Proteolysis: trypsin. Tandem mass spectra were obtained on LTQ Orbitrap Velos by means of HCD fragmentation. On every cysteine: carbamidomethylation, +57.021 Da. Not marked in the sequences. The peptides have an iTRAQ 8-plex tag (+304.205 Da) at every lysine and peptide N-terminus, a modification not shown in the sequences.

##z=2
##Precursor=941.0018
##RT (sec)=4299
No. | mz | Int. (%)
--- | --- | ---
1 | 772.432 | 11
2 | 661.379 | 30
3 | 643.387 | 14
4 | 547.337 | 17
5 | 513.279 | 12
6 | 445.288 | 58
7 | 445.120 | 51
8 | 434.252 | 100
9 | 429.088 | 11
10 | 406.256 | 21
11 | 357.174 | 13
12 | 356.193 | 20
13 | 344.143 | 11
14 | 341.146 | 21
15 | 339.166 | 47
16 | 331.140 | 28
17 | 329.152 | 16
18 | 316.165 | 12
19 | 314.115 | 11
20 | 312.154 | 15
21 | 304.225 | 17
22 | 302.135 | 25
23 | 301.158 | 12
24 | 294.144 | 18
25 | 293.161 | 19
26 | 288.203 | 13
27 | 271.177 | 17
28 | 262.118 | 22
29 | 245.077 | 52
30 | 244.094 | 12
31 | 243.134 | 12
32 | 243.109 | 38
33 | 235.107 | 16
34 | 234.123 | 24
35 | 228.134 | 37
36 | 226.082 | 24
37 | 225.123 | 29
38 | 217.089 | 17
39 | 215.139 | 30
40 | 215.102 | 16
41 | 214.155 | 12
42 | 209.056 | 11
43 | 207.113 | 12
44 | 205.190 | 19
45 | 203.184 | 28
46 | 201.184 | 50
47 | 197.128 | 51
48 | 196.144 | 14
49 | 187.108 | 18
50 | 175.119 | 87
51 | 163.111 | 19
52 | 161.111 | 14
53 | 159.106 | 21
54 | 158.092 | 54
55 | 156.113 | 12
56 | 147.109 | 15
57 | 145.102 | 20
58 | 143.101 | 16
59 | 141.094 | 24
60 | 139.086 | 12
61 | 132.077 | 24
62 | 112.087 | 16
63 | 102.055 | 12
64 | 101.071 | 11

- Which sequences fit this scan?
  ELNFSVDEINQIR
Confidence: near certain

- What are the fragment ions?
  101.071 Q immonium, 102.055 E immonium, 112.087 R-NH3 immonium, 158.092 y1-NH3, 175.119 y1, 271.177 y2-NH3, 288.203 y2, 302.135 int. SVD, 339.166 int. EIN-H2O, 344.143 int. VDE, 356.193 int. INQ, 357.174 int. EIN, 406.256 a1, 434.252 b1, 513.279 y4-NH3, 547.337 b2, 643.387 y5, 661.379 b3, 772.432 y6

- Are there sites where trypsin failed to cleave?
  No missed sites.